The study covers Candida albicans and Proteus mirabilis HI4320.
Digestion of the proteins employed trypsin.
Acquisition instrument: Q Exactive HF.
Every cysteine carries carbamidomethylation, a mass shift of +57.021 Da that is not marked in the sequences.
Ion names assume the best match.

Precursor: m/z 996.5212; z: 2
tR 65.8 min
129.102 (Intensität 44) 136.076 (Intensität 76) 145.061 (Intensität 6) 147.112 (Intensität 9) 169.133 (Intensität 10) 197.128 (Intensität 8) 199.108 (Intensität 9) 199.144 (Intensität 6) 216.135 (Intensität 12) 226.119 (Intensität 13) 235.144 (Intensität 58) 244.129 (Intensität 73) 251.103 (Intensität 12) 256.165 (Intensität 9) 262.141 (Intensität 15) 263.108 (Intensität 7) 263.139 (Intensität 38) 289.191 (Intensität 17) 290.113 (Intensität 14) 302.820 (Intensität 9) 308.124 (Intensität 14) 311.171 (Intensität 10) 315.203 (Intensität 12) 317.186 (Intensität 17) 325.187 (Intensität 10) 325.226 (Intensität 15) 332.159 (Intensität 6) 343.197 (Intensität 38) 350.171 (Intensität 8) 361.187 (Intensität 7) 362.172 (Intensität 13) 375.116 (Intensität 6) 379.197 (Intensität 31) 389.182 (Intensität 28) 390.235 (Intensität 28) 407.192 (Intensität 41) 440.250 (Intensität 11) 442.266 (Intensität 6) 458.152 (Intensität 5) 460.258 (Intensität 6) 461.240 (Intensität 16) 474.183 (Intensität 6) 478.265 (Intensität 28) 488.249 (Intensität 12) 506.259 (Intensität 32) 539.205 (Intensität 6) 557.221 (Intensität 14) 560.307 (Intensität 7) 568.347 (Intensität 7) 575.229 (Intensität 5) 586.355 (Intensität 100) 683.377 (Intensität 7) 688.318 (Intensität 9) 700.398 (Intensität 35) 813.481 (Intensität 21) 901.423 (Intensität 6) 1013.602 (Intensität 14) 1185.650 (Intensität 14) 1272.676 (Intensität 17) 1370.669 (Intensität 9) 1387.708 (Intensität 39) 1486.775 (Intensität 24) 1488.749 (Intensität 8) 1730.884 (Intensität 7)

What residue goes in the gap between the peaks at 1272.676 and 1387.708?
The observed gap, 115.032, agrees with the residue mass of asparagine (N) with deamidation, 115.027.

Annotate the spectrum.
- 586.355: y5
- 136.076: immonium Y
- 244.129: y2-18
- 235.144: a2
- 129.102: y1-18
- 407.192: b4
- 1387.708: y13
- 263.139: b2
- 343.197: internal VKD
- 700.398: y6
- 506.259: b5
- 379.197: a4
- 390.235: y3
- 478.265: a5
- 389.182: b4-18
- 1486.775: y14
- 813.481: y7
- 1272.676: y12
- 262.141: y2
- 325.226: internal PVK
- 1013.602: y9
- 1185.650: y11
- 290.113: internal YSG-18
- 308.124: internal YSG
- 488.249: b5-18
- 251.103: internal YS
- 440.250: internal PVKD
- 169.133: internal PV-28
- 311.171: internal NPV
- 325.187: internal LNP
- 1370.669: y13-17
- 256.165: internal GVV
- 147.112: y1
- 197.128: internal PV
- 350.171: b3
- 568.347: y5-18
- 683.377: y6-17
- 1730.884: b17
- 145.061: internal SG
- 375.116: internal N[+0.9840]SGD
- 332.159: b3-18
- 199.144: internal VV

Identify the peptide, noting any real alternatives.
1. VYSGVVN[+0.9840]SGDTVLNPVKDK [almost certain]

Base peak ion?
m/z 586.355, ion y5, the last 5 residues (PVKDK), charge 1+.